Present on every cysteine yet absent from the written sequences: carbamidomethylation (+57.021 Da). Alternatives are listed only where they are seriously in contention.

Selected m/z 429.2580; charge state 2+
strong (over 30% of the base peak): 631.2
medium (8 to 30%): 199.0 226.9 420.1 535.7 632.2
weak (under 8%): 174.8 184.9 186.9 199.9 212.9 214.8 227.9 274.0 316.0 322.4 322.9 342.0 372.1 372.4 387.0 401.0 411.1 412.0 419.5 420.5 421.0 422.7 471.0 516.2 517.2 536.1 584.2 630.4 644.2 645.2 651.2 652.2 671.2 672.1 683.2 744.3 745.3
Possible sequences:
- LLDELVR | firm
Calculated mass: 856.5018 Da; Mass error: -0.4 ppm; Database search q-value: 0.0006; Measured neutral mass: 856.501 Da
Assigned peaks: y1 (174.8) | a2 (199.0) | b2 (226.9) | y2 (274.0) | b3 (342.0) | y3 (387.0) | precursor-H2O(2+) (420.1) | b4 (471.0) | y4 (516.2) | y4 M+1 (517.2) | b5 (584.2) | y5 (631.2) | y5 M+1 (632.2) | b6 (683.2) | y6 (744.3) | y6 M+1 (745.3)

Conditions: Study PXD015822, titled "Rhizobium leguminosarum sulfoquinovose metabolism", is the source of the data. Taxonomy: Rhizobium cf. leguminosarum. Conditions of this sample: material: whole cell lysate; treatment: sulfoquinovose. The protease here was trypsin. The measurements used LTQ Orbitrap Elite as the mass spectrometer and CID for fragmentation. Fragment tolerance: 0.5 m/z.